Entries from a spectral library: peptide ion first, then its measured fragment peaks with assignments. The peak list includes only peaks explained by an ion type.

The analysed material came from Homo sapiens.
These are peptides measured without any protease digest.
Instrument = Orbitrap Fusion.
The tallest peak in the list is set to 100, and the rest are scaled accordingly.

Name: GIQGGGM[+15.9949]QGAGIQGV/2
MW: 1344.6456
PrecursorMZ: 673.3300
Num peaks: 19
101.071 33 imm Q
118.086 11 y_1
143.118 31 a_2
171.112 12 b_2
175.108 25 y_2
242.150 12 internal AGI
285.156 55 y_3-H2O
286.141 17 y_3-NH3
299.172 32 b_3
303.166 35 y_3
473.271 15 y_5
617.273 19 b_7
664.321 39 p-H2O++
745.328 18 b_8
873.386 36 b_10
930.411 26 b_11
1043.497 77 b_12
1047.494 52 y_12
1171.554 100 b_13
Confidence: near certain

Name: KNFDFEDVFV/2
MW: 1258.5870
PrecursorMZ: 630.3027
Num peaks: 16
118.086 6 y_1
120.080 55 imm F
226.119 2 b_2-NH3
243.146 3 b_2
265.155 23 y_2
377.146 3 internal NFD
390.213 2 b_3
498.227 8 b_8++
505.240 4 b_4
621.297 5 p-H2O++
652.313 4 b_5
781.352 5 b_6
896.380 31 b_7
995.447 100 b_8
1142.514 52 b_9
1259.593 38 p
Confidence: near certain

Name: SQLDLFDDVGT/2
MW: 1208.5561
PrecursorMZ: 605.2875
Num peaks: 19
120.065 36 y_1
120.080 36 imm F
159.076 75 y_2-H2O
177.087 48 y_2
216.098 80 b_2
329.182 17 b_3
378.130 27 internal FDD
444.209 24 b_4
488.200 24 y_5-H2O
506.210 28 y_5
557.293 41 b_5
635.270 24 y_6-H2O
653.278 45 y_6
704.363 59 b_6
863.380 17 y_8-H2O
934.415 37 b_8
976.462 57 y_9-H2O
1033.486 100 b_9
1090.509 17 b_10
Confidence: near certain

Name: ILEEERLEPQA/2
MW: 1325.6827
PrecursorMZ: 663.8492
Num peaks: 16
199.181 7 a_2
200.104 1 y_2-H2O
201.087 2 y_2-NH3
218.115 2 y_2
227.176 4 b_2
298.140 3 y_3-NH3
315.167 19 y_3
619.328 7 b_10++
842.443 3 y_7
883.493 2 b_7
971.483 5 y_8
1012.536 53 b_8
1082.514 3 y_9-H2O
1100.529 16 y_9
1213.602 3 y_10
1326.695 100 p
Confidence: near certain

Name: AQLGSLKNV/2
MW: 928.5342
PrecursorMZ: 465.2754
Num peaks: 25
84.044 2 imm Q-NH3
84.081 6 imm K-NH3
86.096 20 imm L/I
118.086 4 y_1
172.108 2 a_2
183.076 13 b_2-NH3
200.103 30 b_2
232.130 3 y_2
240.135 3 internal LGS-H2O
258.145 4 internal LGS
313.188 6 b_3
360.225 6 y_3
386.240 2 internal GSLK
456.271 2 p-H2O++
473.309 2 y_4
560.341 3 y_5
570.325 2 b_6
599.352 1 y_6-H2O
617.362 21 y_6
698.419 3 b_7
713.422 2 y_7-NH3
730.445 42 y_7
812.461 7 b_8
841.478 2 y_8-NH3
929.543 100 p
Confidence: near certain